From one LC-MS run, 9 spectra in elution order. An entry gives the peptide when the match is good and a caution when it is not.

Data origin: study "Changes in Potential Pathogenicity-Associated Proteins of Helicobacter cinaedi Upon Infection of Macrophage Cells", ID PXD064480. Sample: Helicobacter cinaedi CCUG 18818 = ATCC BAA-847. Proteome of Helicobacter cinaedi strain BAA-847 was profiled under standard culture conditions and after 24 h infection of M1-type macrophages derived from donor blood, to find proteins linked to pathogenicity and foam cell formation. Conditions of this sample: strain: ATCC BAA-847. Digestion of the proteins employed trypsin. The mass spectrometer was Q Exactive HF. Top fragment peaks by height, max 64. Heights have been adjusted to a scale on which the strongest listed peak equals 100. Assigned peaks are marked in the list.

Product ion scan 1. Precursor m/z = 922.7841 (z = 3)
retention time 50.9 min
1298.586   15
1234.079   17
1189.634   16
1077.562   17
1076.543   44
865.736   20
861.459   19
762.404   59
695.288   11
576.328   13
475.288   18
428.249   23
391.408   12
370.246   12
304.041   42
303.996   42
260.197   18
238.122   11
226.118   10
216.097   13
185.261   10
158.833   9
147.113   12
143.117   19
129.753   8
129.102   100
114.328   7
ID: unknown

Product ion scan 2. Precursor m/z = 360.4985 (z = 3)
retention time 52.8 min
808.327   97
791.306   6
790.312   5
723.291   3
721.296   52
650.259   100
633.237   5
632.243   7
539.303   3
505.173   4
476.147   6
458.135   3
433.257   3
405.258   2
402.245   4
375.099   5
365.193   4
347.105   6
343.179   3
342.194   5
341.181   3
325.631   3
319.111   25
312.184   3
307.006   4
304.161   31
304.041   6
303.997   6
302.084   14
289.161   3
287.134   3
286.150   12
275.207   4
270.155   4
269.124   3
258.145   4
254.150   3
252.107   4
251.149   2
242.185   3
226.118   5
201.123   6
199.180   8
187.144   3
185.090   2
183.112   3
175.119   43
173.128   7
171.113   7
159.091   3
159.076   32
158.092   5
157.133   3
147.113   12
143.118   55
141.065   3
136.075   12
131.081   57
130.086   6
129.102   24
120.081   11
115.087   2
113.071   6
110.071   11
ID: unassigned

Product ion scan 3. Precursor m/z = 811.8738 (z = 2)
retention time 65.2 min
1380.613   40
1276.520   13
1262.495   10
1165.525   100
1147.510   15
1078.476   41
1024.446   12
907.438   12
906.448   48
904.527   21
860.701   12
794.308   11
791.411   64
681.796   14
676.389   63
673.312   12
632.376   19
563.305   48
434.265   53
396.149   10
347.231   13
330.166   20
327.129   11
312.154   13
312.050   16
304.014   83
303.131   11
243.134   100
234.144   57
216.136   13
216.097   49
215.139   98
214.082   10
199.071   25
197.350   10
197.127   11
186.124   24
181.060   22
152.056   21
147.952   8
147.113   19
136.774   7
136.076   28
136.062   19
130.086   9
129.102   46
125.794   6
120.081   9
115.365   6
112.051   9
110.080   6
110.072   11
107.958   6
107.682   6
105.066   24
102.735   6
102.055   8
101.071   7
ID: no reliable match

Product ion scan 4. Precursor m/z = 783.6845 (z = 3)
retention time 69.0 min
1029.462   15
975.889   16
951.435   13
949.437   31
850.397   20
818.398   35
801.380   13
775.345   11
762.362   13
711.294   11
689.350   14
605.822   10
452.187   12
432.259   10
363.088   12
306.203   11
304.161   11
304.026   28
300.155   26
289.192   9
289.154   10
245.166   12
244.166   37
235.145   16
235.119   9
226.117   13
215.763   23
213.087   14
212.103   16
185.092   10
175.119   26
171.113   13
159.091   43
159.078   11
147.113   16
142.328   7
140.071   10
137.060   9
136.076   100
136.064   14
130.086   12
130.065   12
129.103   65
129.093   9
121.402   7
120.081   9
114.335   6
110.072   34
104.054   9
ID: no reliable match

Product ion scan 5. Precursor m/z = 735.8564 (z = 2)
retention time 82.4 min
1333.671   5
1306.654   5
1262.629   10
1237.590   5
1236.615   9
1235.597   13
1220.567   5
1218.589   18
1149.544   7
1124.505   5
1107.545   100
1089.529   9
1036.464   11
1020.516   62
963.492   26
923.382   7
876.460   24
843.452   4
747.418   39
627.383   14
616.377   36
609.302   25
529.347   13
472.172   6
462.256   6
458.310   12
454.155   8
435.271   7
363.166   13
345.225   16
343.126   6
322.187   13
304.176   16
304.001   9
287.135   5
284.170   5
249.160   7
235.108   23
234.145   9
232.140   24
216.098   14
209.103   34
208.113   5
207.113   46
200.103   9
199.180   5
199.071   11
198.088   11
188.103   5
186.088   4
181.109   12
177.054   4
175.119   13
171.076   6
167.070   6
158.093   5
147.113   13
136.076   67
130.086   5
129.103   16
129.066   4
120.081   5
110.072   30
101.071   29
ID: unassigned

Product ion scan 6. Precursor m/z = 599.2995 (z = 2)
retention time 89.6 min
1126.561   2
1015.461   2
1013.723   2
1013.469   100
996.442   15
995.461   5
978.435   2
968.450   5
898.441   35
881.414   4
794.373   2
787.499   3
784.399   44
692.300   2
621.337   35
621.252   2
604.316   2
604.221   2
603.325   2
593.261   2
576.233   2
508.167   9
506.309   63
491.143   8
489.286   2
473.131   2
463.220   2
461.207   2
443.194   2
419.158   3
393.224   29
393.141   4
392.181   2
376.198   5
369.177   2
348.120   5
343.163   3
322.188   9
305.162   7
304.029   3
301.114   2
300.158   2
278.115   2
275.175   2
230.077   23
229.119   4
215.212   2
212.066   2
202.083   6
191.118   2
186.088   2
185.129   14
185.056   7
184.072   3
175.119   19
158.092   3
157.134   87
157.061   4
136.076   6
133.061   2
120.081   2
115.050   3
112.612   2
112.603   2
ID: no confident match

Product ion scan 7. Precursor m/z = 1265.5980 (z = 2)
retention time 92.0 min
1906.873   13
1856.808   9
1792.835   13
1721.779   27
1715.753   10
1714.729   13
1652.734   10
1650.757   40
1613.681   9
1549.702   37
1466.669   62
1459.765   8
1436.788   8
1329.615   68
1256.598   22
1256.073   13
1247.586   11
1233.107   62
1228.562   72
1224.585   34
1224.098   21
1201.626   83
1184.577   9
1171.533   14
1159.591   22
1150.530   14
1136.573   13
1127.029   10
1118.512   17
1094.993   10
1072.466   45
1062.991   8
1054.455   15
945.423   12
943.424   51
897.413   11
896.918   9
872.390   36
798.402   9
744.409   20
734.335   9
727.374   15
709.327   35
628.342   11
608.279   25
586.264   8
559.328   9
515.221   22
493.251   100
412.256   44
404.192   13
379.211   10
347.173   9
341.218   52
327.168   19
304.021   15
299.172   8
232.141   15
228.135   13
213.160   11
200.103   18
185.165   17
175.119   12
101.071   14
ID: not identified

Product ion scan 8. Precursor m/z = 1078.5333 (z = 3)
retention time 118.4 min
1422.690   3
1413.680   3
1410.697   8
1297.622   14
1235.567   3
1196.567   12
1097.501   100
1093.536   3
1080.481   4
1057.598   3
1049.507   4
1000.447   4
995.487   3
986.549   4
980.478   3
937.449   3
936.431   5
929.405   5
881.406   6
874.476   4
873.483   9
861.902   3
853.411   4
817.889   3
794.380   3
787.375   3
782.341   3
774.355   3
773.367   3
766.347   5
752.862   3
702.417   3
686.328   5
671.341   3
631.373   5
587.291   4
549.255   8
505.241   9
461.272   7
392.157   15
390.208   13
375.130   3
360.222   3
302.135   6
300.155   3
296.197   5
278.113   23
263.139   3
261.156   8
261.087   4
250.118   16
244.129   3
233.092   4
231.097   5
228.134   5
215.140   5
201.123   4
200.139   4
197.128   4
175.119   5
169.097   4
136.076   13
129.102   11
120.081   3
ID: unidentified

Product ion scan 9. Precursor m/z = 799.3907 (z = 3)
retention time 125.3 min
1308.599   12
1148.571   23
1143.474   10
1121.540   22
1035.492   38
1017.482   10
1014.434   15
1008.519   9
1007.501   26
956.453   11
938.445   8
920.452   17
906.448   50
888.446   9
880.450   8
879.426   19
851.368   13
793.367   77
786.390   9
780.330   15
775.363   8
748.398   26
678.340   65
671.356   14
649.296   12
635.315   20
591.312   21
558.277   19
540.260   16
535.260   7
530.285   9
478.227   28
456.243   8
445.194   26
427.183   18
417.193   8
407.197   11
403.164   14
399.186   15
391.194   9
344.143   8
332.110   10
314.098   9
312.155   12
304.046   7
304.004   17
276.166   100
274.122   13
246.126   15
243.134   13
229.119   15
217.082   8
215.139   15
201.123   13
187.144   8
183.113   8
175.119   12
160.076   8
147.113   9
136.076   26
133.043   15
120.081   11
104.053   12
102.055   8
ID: no confident match